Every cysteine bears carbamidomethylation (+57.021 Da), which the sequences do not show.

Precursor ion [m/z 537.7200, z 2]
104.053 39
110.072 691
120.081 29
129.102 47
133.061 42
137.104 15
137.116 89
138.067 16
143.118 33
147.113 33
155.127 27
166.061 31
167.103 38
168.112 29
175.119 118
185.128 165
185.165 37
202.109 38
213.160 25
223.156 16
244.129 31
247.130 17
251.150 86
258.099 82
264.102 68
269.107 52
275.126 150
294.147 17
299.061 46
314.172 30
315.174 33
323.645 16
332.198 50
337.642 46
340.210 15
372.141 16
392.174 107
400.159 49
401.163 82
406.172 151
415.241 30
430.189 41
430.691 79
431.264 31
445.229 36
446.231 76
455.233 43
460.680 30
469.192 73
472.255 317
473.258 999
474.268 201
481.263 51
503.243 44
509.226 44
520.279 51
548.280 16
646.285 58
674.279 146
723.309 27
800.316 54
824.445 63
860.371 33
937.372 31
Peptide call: HHDFHHMN - 95%
Mods: none | Theoretical neutral mass: 1073.4250 Da | Mass error: +0.4 ppm | Taxon: Homo sapiens | Residues the ladder does not order: D3-H5
Ion assignments:
104.053,imm(M)
110.072,imm(H)
120.081,imm(F)
133.061,y1
247.130,a2
264.102,y2
275.126,b2
337.642,b5 2+
372.141,b3-H2O
400.159,internal HDF
401.163,y3
406.172,b6 2+
460.680,y7-NH3 2+
469.192,y7 2+
646.285,a5
674.279,b5
800.316,y6
937.372,y7

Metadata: The specimen is from Homo sapiens. Experimental condition: material: formalin-fixed paraffin-embedded tumor tissue; clinical group: diffuse large B-cell lymphoma; mixed: patient tumor and super-SILAC cell line standard; extract: tryptic peptides, strong anion exchange fractionation. Fragment ions were generated by HCD.